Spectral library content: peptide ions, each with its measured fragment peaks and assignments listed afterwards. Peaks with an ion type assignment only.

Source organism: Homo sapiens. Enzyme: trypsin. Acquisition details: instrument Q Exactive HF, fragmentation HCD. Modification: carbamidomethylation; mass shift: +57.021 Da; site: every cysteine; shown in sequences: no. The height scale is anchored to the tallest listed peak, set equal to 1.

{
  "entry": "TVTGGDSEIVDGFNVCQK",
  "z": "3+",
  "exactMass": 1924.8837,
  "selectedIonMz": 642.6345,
  "peak_list": [[147.113,0.04,"y1"],[173.129,1.00,"a2"],[185.165,0.22,"int. IV-CO"],[201.123,0.41,"b2"],[213.159,0.10,"int. IV"],[215.103,0.06,"int. VD"],[258.144,0.06,"y2-NH3"],[262.119,0.09,"int. FN"],[275.171,0.08,"y2"],[331.126,0.18,"int. TGGD"],[435.203,0.52,"y3"],[534.273,0.26,"y4"],[648.317,0.32,"y5"],[729.305,0.22,"b8-H2O"],[747.322,0.31,"b8"],[795.374,0.07,"y6"],[842.390,0.17,"b9-H2O"],[852.401,0.54,"y7"],[860.411,0.06,"b9"],[967.434,0.65,"y8"],[1066.508,0.30,"y9"]]
}
Reliability: 0.99